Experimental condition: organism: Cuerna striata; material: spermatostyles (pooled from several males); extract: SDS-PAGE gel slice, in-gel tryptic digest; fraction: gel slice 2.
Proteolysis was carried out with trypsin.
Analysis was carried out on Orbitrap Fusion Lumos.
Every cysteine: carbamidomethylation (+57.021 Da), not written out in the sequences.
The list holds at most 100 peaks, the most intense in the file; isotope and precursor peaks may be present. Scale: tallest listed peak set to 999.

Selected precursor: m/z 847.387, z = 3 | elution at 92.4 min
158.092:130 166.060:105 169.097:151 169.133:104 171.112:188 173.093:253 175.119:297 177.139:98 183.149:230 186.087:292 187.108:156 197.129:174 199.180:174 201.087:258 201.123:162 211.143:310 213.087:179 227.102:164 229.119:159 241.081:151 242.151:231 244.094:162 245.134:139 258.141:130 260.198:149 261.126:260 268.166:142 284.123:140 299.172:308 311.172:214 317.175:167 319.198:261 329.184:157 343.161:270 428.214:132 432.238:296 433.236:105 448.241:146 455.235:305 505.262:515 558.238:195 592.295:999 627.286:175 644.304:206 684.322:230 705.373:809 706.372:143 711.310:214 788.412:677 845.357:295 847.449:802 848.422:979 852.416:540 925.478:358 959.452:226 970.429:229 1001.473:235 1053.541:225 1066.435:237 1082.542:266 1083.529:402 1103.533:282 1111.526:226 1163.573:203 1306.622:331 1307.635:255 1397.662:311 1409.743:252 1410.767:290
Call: AESSDVANAILDGADCVM[Oxidation]LSGETAK
Probability: 90%
Modifications: oxidation on M18
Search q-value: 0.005
Peaks accounted for: 173.093 = a2 | 201.087 = b2 | 201.123 = y2-NH3 | 244.094 = int. DGA | 299.172 = int. NAI | 319.198 = y3 | 448.241 = y4 | 505.262 = y5 | 592.295 = y6 | 705.373 = y7 | 706.372 = y7 13C | 788.412 = y8-CH4SO | 845.357 = b9 | 852.416 = y8 | 1111.526 = y10